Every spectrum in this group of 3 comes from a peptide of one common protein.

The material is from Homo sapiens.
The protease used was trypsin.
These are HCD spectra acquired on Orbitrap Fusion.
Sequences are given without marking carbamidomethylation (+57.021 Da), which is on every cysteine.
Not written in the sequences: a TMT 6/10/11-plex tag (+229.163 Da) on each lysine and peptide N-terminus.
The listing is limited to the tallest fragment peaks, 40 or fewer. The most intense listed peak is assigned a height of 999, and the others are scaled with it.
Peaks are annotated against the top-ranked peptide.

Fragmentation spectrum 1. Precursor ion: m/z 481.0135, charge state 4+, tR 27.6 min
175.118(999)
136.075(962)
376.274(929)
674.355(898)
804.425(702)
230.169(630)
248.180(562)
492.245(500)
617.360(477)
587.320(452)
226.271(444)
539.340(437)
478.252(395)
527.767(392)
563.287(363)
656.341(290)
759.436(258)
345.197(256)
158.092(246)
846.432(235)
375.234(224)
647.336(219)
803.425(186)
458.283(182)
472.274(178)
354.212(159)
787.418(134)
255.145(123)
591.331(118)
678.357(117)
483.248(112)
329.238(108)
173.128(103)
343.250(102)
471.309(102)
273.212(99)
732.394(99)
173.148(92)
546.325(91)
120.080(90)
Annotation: 136.075 -> Y immonium; 376.274 -> y1+; 230.169 -> intact tag; 492.245 -> b7++; 539.340 -> y2+; 527.767 -> b8++; 563.287 -> b9++; 656.341 -> b11++; 846.432 -> b6+; 647.336 -> b11-H2O++; 483.248 -> b7-H2O++; 329.238 -> b1+; 471.309 -> b3+
Proposed peptide: VAAQCSHAAVSAYK
Probability correct: 99%
Close rivals: none found

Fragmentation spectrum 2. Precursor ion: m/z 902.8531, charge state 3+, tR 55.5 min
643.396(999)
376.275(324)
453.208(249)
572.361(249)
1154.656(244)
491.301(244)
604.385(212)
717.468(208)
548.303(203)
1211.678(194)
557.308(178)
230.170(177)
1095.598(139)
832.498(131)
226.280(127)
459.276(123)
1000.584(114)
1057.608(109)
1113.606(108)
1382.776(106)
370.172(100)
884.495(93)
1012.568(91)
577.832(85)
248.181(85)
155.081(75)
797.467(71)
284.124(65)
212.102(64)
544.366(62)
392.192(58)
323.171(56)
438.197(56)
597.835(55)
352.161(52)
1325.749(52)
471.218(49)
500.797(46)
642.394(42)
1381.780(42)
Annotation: 643.396 -> b4+; 376.275 -> y1+; 572.361 -> b3+; 1154.656 -> y9+; 491.301 -> y2+; 604.385 -> y3+; 717.468 -> y4+; 1211.678 -> y10+; 230.170 -> intact tag; 1095.598 -> b9-H2O+; 832.498 -> y5+; 459.276 -> b2+; 1000.584 -> y7+; 1057.608 -> y8+; 1113.606 -> b9+; 1382.776 -> b12+; 370.172 -> internal PGSQ; 884.495 -> b7+; 1012.568 -> b8+; 577.832 -> y9++; 155.081 -> internal PG; 797.467 -> b6+; 284.124 -> internal PAD; 212.102 -> internal GPG; 544.366 -> a3+; 323.171 -> internal PGPA; 438.197 -> internal PGPAD; 597.835 -> y10-NH3++; 1325.749 -> b11+; 471.218 -> internal PGSQT; 500.797 -> y7++; 1381.780 -> y12+
Proposed peptide: TQIAPGSQTVLGIGPGPADLIDK
Probability correct: 99%
Close rivals: none found

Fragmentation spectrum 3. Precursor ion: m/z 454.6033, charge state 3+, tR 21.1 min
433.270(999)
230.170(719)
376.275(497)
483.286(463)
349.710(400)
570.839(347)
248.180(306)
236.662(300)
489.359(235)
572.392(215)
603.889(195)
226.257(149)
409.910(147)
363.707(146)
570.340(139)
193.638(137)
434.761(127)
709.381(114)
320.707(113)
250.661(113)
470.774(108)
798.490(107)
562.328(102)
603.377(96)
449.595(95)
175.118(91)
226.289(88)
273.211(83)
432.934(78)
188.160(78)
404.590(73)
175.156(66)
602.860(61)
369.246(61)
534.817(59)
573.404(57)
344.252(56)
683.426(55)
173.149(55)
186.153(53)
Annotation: 433.270 -> parent-CH4SO+++; 230.170 -> intact tag; 376.275 -> y1+; 483.286 -> b2-NH3+; 489.359 -> y2+; 572.392 -> y3-CH4SO+; 363.707 -> b4++; 193.638 -> b1++; 709.381 -> b4-NH3+; 250.661 -> b2++; 798.490 -> y5-CH4SO+
Proposed peptide: RNPEM(+15.99)LK
Probability correct: 99%
Close rivals: none found

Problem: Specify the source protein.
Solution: Peptidyl-tRNA hydrolase 2, mitochondrial (PTRH2, Q9Y3E5).

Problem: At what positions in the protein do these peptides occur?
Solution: VAAQCSHAAVSAYK (82-95), RNPEMLK (100-106), TQIAPGSQTVLGIGPGPADLIDK (149-171).

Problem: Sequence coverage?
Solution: Coverage by residue: 44 of 179 (25%).